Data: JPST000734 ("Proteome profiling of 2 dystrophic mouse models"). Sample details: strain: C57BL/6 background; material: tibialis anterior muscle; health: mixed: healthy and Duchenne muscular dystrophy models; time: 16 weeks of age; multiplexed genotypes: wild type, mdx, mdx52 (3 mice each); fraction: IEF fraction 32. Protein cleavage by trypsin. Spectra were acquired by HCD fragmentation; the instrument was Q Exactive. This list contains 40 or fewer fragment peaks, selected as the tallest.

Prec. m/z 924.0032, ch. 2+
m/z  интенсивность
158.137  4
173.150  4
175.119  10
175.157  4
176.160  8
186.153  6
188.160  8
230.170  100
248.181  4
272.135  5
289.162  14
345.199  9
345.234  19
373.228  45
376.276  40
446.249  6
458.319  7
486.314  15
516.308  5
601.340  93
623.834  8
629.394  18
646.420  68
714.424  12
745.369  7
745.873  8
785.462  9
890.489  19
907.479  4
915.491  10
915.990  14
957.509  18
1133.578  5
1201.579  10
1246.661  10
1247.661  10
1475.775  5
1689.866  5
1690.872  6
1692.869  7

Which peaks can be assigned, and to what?
230.17 is whole tag | 345.23 is a1 | 373.23 is b1 | 376.28 is y1 | 458.32 is a2 | 486.31 is b2 | 601.34 is b3 | 623.83 is y9^2+ | 629.39 is y3-NH3 | 646.42 is y3 | 714.42 is b4 | 785.46 is b5 | 890.49 is y5 | 915.49 is p-NH3^2+ | 915.99 is p-NH3^2+ 13C | 957.51 is b7 | 1133.58 is y8 | 1201.58 is b9 | 1246.66 is y9 | 1247.66 is y9 13C

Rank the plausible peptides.
(tmt)-E(me)LDIAGDEDNRK(tmt) (90%)